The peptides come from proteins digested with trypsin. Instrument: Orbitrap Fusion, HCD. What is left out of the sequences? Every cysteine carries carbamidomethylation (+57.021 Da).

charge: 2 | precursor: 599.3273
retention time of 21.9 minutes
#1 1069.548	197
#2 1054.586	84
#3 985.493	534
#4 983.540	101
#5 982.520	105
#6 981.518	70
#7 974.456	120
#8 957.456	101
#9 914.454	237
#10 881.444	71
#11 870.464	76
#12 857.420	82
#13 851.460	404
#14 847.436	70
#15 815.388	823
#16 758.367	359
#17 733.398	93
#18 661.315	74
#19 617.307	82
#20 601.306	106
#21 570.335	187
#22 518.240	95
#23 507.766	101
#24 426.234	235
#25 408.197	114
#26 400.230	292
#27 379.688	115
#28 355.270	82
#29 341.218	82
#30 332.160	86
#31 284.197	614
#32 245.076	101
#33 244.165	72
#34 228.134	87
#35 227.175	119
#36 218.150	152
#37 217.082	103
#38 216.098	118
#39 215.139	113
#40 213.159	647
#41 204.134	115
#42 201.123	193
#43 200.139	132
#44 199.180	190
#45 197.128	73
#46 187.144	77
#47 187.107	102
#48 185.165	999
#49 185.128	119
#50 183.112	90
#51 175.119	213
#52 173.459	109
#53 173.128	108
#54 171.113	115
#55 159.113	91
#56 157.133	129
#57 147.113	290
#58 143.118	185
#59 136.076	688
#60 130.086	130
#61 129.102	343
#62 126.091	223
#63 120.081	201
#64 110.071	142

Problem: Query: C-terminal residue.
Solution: Lysine, written K.

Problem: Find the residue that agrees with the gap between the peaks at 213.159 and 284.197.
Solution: Delta = 71.038; match: alanine (A) (residue mass 71.037).

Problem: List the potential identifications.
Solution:
1. VIAVGPGGEVDGK, 0.99

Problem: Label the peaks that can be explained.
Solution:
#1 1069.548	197 [unassigned]
#2 1054.586	84 [unassigned]
#3 985.493	534 [y11]
#4 983.540	101 [unassigned]
#5 982.520	105 [unassigned]
#6 981.518	70 [unassigned]
#7 974.456	120 [unassigned]
#8 957.456	101 [unassigned]
#9 914.454	237 [y10]
#10 881.444	71 [unassigned]
#11 870.464	76 [unassigned]
#12 857.420	82 [unassigned]
#13 851.460	404 [unassigned]
#14 847.436	70 [unassigned]
#15 815.388	823 [y9]
#16 758.367	359 [y8]
#17 733.398	93 [unassigned]
#18 661.315	74 [y7]
#19 617.307	82 [unassigned]
#20 601.306	106 [unassigned]
#21 570.335	187 [unassigned]
#22 518.240	95 [unassigned]
#23 507.766	101 [unassigned]
#24 426.234	235 [unassigned]
#25 408.197	114 [y9^2]
#26 400.230	292 [unassigned]
#27 379.688	115 [y8^2]
#28 355.270	82 [unassigned]
#29 341.218	82 [int IAVG]
#30 332.160	86 [unassigned]
#31 284.197	614 [b3]
#32 245.076	101 [unassigned]
#33 244.165	72 [unassigned]
#34 228.134	87 [int AVG]
#35 227.175	119 [unassigned]
#36 218.150	152 [unassigned]
#37 217.082	103 [unassigned]
#38 216.098	118 [unassigned]
#39 215.139	113 [unassigned]
#40 213.159	647 [b2]
#41 204.134	115 [y2]
#42 201.123	193 [unassigned]
#43 200.139	132 [unassigned]
#44 199.180	190 [unassigned]
#45 197.128	73 [unassigned]
#46 187.144	77 [unassigned]
#47 187.107	102 [y2-NH3]
#48 185.165	999 [a2]
#49 185.128	119 [int IA]
#50 183.112	90 [unassigned]
#51 175.119	213 [unassigned]
#52 173.459	109 [unassigned]
#53 173.128	108 [unassigned]
#54 171.113	115 [int AV]
#55 159.113	91 [unassigned]
#56 157.133	129 [int IA-CO]
#57 147.113	290 [y1]
#58 143.118	185 [int AV-CO]
#59 136.076	688 [unassigned]
#60 130.086	130 [y1-NH3]
#61 129.102	343 [y1-H2O]
#62 126.091	223 [unassigned]
#63 120.081	201 [unassigned]
#64 110.071	142 [unassigned]

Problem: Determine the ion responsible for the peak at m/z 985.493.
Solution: Peak m/z 985.493 -> y11: the last 11 residues (AVGPGGEVDGK), charge 1+.